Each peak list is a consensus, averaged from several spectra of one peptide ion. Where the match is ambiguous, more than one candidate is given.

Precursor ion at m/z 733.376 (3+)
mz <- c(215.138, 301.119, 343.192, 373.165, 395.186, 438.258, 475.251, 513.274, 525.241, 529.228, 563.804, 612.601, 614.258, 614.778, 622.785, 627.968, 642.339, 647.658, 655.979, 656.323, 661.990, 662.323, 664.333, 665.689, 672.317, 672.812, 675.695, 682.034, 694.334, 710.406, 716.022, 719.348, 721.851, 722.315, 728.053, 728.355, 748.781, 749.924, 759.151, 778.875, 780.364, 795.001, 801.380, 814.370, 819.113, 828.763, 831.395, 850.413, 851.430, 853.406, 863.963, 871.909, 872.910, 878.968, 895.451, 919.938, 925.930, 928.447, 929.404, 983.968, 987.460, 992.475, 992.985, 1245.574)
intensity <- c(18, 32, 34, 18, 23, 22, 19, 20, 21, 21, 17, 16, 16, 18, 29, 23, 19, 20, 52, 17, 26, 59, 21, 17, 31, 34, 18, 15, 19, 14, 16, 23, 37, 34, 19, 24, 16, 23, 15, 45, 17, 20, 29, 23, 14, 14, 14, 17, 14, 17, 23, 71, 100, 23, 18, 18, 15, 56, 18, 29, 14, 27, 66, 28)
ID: TLQLWNVVQEWHVQFDR 99%
Modifications: none | Theoretical neutral mass: 2197.1069 Da | Matched intensity: 40% | Cleavages seen: 10 of 16 | Residues the ladder does not order: T1-L2, Q9-E10, V13-R17
Fragment matches: 215.138: b2, 343.192: b3, 438.258: b4-H2O, 513.274: int(LWNV), 614.258: y9-NH3++, 622.785: y9++, 642.339: b5, 661.990: y15+++, 662.323: y15+++ 13C, 664.333: y5, 672.317: y10++, 672.812: y10++ 13C, 721.851: y11++, 778.875: y12++, 801.380: y6, 871.909: y13++, 919.938: y14-NH3++, 928.447: y14++, 983.968: y15-NH3++, 987.460: y7, 992.475: y15++

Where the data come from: Material from Zea mays was analysed. The fragmentation method was CID.